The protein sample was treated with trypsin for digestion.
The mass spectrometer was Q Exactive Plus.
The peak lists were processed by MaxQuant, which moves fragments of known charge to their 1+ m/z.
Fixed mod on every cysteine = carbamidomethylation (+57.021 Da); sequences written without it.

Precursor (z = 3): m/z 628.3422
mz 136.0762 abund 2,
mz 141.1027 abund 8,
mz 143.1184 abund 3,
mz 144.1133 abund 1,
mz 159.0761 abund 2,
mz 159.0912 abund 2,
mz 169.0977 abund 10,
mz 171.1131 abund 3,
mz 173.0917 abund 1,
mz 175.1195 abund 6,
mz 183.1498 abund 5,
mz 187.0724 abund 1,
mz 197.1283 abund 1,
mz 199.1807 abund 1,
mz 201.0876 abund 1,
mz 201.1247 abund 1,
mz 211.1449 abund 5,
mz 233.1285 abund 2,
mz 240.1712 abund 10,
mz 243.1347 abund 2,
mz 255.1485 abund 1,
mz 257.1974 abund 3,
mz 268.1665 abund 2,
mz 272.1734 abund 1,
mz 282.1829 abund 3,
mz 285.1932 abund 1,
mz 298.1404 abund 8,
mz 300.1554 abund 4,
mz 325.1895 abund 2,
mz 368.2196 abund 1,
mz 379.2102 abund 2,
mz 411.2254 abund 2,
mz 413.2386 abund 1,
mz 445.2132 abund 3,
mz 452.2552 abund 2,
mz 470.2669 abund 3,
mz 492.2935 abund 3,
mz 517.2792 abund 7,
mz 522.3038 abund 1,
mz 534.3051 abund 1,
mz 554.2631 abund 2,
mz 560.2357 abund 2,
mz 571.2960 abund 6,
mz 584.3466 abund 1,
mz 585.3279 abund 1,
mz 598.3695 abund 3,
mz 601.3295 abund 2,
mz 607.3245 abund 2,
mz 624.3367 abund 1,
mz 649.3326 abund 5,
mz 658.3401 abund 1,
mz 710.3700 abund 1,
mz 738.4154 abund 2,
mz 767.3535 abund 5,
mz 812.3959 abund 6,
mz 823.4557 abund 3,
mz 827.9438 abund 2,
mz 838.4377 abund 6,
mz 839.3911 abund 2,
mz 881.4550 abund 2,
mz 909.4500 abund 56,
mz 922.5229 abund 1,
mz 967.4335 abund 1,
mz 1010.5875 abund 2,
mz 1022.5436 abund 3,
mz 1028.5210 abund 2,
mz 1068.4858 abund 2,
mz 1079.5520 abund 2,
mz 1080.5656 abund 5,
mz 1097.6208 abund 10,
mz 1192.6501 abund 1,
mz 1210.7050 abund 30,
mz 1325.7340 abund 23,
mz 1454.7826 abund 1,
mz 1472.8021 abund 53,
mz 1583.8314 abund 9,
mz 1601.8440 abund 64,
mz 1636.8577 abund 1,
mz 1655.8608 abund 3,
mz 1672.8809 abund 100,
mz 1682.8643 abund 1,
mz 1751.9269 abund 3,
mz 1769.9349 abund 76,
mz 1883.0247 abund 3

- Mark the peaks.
  int PA-CO = 141.10 | int AV-CO = 143.12 | int SA = 159.08 | int PA = 169.10 | int AV = 171.11 | int AE-CO = 173.09 | y1 = 175.12 | a2 = 183.15 | int AE = 201.09 | int LS = 201.12 | b2 = 211.14 | b3 = 282.18 | int PAE = 298.14 | b4 = 411.23 | int PAEF = 445.21 | int PAEFD = 560.24 | y5 = 571.30 | y6-NH3 = 710.37 | y7-NH3 = 823.46 | y15-H2O²⁺ = 827.94 | y8-NH3 = 922.52 | y9 = 1010.59 | y10 = 1097.62 | y11 = 1210.71 | y12 = 1325.73 | y13-H2O = 1454.78 | y13 = 1472.80 | y14-H2O = 1583.83 | y14 = 1601.84 | y15-NH3 = 1655.86 | y15 = 1672.88 | y16-H2O = 1751.93 | y16 = 1769.93 | prec = 1883.02

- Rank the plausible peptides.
  LPAEFDLSAVLRPGQNR
Match confidence: 99%

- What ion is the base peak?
  Assignment for m/z 1672.8809: y15, i.e. the last 15 residues (AEFDLSAVLRPGQNR), charge 1+.

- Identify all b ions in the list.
  b2, b3 and b4.

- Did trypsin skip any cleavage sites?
  No missed sites.